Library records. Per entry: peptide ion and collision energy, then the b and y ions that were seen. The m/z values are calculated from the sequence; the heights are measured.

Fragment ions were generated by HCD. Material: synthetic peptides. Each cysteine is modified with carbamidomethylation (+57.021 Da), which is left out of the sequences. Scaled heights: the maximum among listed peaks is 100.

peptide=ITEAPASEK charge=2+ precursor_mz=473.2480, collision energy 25
Masse 731.36, Int. 100 (y7);
Masse 832.40, Int. 71 (y8);
Masse 531.28, Int. 52 (y5);
Masse 215.14, Int. 49 (b2);
Masse 602.31, Int. 34 (y6);
Masse 416.71, Int. 13 (y8 2+);
Masse 344.18, Int. 7 (b3);
Masse 415.22, Int. 5 (b4);
Masse 147.11, Int. 5 (y1);
Masse 363.19, Int. 3 (y3);
Masse 266.14, Int. 3 (y5 2+)

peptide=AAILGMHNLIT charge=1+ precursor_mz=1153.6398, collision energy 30
Masse 808.41, Int. 100 (b8);
Masse 921.50, Int. 99 (b9);
Masse 1034.58, Int. 64 (b10);
Masse 694.37, Int. 45 (b7);
Masse 597.34, Int. 32 (y5);
Masse 557.31, Int. 17 (b6);
Masse 785.40, Int. 14 (y7);
Masse 426.27, Int. 13 (b5);
Masse 256.17, Int. 11 (b3);
Masse 898.48, Int. 7 (y8);
Masse 728.38, Int. 7 (y6)

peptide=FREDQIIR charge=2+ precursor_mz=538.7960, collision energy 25
Masse 548.25, Int. 100 (b4);
Masse 529.35, Int. 97 (y4);
Masse 175.12, Int. 81 (y1);
Masse 902.47, Int. 41 (b7);
Masse 789.39, Int. 29 (b6);
Masse 773.42, Int. 27 (y6);
Masse 676.30, Int. 13 (b5);
Masse 644.37, Int. 12 (y5);
Masse 304.18, Int. 11 (b2);
Masse 288.20, Int. 8 (y2);
Masse 433.22, Int. 7 (b3);
Masse 465.26, Int. 6 (y7 2+);
Masse 395.20, Int. 4 (b6 2+);
Masse 401.29, Int. 4 (y3);
Masse 451.74, Int. 3 (b7 2+);
Masse 338.66, Int. 3 (b5 2+)

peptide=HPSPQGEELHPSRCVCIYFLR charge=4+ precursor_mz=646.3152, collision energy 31
Masse 735.87, Int. 100 (y11 2+);
Masse 235.12, Int. 42 (b2);
Masse 754.37, Int. 39 (y18 3+);
Masse 804.40, Int. 20 (y12 2+);
Masse 783.38, Int. 17 (y19 3+);
Masse 1018.50, Int. 14 (y16 2+);
Masse 175.12, Int. 11 (y1);
Masse 815.73, Int. 11 (y20 3+);
Masse 975.45, Int. 11 (b9);
Masse 536.60, Int. 10 (y12 3+);
Masse 871.45, Int. 9 (y6);
Masse 862.37, Int. 8 (b8);
Masse 556.76, Int. 7 (b10 2+);
Masse 1131.05, Int. 6 (y18 2+);
Masse 860.94, Int. 6 (y13 2+);
Masse 716.66, Int. 6 (b18 3+);
Masse 574.30, Int. 6 (y13 3+);
Masse 598.33, Int. 5 (y4);
Masse 925.46, Int. 5 (y14 2+);
Masse 679.33, Int. 5 (y16 3+);
Masse 1082.52, Int. 4 (y17 2+);
Masse 1074.49, Int. 3 (b18 2+);
Masse 488.23, Int. 3 (b9 2+);
Masse 617.31, Int. 3 (y14 3+);
Masse 726.85, Int. 3 (b13 2+);
Masse 687.34, Int. 3 (y10 2+);
Masse 490.92, Int. 3 (y11 3+);
Masse 288.20, Int. 3 (y2);
Masse 604.28, Int. 2 (b6);
Masse 547.26, Int. 2 (b5);
Masse 322.15, Int. 2 (b3);
Masse 435.27, Int. 2 (y3);
Masse 431.69, Int. 2 (b8 2+)

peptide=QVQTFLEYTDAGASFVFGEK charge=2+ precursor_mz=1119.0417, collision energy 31
Masse 480.25, Int. 100 (y4);
Masse 1520.69, Int. 71 (y14);
Masse 1391.65, Int. 67 (y13);
Masse 1228.58, Int. 65 (y12);
Masse 941.45, Int. 53 (y17 2+);
Masse 941.47, Int. 53 (y9);
Masse 1012.51, Int. 53 (y10);
Masse 1127.54, Int. 48 (y11);
Masse 813.41, Int. 44 (y7);
Masse 884.45, Int. 24 (y8);
Masse 147.11, Int. 24 (y1);
Masse 356.19, Int. 21 (b3);
Masse 1633.77, Int. 21 (y15);
Masse 579.31, Int. 19 (y5);
Masse 228.13, Int. 18 (b2);
Masse 333.18, Int. 16 (y3)

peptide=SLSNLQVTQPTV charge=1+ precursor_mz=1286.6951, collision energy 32
Masse 515.28, Int. 100 (b5);
Masse 316.19, Int. 76 (y3);
Masse 643.34, Int. 56 (b6);
Masse 742.41, Int. 48 (b7);
Masse 402.20, Int. 29 (b4);
Masse 201.12, Int. 20 (b2);
Masse 843.46, Int. 20 (b8);
Masse 219.13, Int. 20 (y2);
Masse 444.25, Int. 13 (y4);
Masse 971.52, Int. 12 (b9);
Masse 288.16, Int. 6 (b3);
Masse 644.36, Int. 4 (y6);
Masse 545.29, Int. 4 (y5);
Masse 772.42, Int. 3 (y7);
Masse 1068.57, Int. 2 (b10)

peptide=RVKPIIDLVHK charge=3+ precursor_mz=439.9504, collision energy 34
Masse 384.27, Int. 100 (b3);
Masse 284.17, Int. 88 (y2);
Masse 241.17, Int. 65 (b4 2+);
Masse 611.35, Int. 60 (y5);
Masse 724.44, Int. 54 (y6);
Masse 147.11, Int. 47 (y1);
Masse 594.41, Int. 46 (b5);
Masse 297.71, Int. 34 (b5 2+);
Masse 1034.67, Int. 28 (b9);
Masse 822.52, Int. 25 (b7);
Masse 411.76, Int. 23 (b7 2+);
Masse 496.32, Int. 23 (y4);
Masse 256.18, Int. 17 (b2);
Masse 383.24, Int. 17 (y3);
Masse 935.60, Int. 13 (b8);
Masse 468.31, Int. 11 (b8 2+);
Masse 837.52, Int. 10 (y7);
Masse 354.25, Int. 5 (b6 2+)

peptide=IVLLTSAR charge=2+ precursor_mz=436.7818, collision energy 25
Masse 660.40, Int. 100 (y6);
Masse 213.16, Int. 43 (b2);
Masse 547.32, Int. 30 (y5);
Masse 434.24, Int. 26 (y4);
Masse 326.24, Int. 11 (b3);
Masse 759.47, Int. 9 (y7);
Masse 333.19, Int. 4 (y3);
Masse 330.71, Int. 3 (y6 2+);
Masse 175.12, Int. 1 (y1);
Masse 380.24, Int. 1 (y7 2+);
Masse 439.33, Int. 1 (b4);
Masse 246.16, Int. 1 (y2);
Masse 540.38, Int. 1 (b5);
Masse 274.16, Int. 1 (y5 2+);
Masse 217.62, Int. 1 (y4 2+)

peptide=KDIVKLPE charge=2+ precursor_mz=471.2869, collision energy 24
Masse 245.11, Int. 100 (y2);
Masse 697.46, Int. 41 (b6);
Masse 813.47, Int. 26 (y7);
Masse 698.44, Int. 20 (y6);
Masse 397.76, Int. 14 (b7 2+);
Masse 358.20, Int. 13 (y3);
Masse 456.28, Int. 13 (b4);
Masse 585.36, Int. 12 (y5);
Masse 486.29, Int. 11 (y4);
Masse 244.13, Int. 10 (b2);
Masse 584.38, Int. 10 (b5);
Masse 357.21, Int. 7 (b3);
Masse 148.06, Int. 1 (y1);
Masse 349.23, Int. 1 (b6 2+);
Masse 349.73, Int. 1 (y6 2+)

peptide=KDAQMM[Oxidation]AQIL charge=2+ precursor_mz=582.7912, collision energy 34
Masse 361.15, Int. 100 (b6 2+);
Masse 920.40, Int. 74 (b8);
Masse 245.19, Int. 53 (y2);
Masse 721.30, Int. 51 (b6);
Masse 574.27, Int. 50 (b5);
Masse 792.34, Int. 41 (b7);
Masse 132.10, Int. 37 (y1);
Masse 396.67, Int. 32 (b7 2+);
Masse 443.22, Int. 26 (b4);
Masse 315.17, Int. 12 (b3);
Masse 460.70, Int. 9 (b8 2+);
Masse 244.13, Int. 9 (b2);
Masse 1033.48, Int. 8 (b9);
Masse 517.24, Int. 6 (b9 2+);
Masse 287.64, Int. 5 (b5 2+);
Masse 373.24, Int. 2 (y3)